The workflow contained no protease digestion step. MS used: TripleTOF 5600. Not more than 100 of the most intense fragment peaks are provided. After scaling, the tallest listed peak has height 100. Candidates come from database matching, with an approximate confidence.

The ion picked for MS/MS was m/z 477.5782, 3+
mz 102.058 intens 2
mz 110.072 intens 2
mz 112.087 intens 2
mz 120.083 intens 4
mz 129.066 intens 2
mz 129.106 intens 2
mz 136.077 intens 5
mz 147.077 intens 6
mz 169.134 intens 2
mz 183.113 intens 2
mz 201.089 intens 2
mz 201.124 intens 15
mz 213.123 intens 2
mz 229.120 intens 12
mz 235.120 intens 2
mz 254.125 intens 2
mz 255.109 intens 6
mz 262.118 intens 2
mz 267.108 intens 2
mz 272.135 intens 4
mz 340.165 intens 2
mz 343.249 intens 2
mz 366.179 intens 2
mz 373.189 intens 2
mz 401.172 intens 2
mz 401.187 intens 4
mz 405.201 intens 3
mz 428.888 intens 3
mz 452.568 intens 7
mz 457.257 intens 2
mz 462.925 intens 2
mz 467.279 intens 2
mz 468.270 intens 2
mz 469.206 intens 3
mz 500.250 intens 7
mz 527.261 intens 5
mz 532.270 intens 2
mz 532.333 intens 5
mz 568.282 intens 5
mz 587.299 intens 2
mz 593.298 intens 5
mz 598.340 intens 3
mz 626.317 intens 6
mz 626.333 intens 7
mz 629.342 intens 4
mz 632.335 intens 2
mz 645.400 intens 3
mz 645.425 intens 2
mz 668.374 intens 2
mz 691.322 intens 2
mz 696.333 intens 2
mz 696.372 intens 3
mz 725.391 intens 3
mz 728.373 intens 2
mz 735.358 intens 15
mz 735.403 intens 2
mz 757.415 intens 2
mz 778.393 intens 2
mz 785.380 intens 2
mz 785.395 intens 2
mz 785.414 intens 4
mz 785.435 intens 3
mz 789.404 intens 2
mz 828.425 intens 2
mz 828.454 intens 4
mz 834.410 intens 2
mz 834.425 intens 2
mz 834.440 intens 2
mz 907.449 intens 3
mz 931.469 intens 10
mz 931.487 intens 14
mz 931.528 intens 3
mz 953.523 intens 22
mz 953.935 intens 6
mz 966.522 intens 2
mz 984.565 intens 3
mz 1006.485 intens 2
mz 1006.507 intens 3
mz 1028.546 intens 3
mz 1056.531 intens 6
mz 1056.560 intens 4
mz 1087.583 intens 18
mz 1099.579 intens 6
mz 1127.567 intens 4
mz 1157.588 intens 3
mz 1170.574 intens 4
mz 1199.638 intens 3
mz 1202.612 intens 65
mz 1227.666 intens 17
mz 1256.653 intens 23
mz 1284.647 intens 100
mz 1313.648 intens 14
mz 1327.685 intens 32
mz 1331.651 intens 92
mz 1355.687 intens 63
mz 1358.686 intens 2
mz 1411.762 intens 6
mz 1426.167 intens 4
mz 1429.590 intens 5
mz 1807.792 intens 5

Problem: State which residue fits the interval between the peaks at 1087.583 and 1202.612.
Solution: Here the gap is 115.029, a match for aspartate (D) with its residue mass of 115.027.

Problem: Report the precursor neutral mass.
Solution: Neutral mass = 3 × (m/z − 1.00728) = 1429.713 Da.

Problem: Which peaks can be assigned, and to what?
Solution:
mz,ion
112.087,Imm-R-17
120.083,Imm-F
129.066,y2-18
147.077,y2
201.124,a2
229.120,b2
262.118,internal GFG
272.135,internal DR
467.279,internal PVGGR
500.250,b4
593.298,y13-17^2+
668.374,a6
696.372,b6
735.358,y9
834.425,y10
931.469,y11
966.522,b9
1006.507,b10-17
1087.583,y12
1202.612,y13
1256.653,a13
1284.647,b13
1313.648,y14-18
1331.651,y14
1355.687,b14

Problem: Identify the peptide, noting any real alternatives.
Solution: VEDRPVGGRGFGGAG
Confidence in the match: almost certain
Other possibilities: none close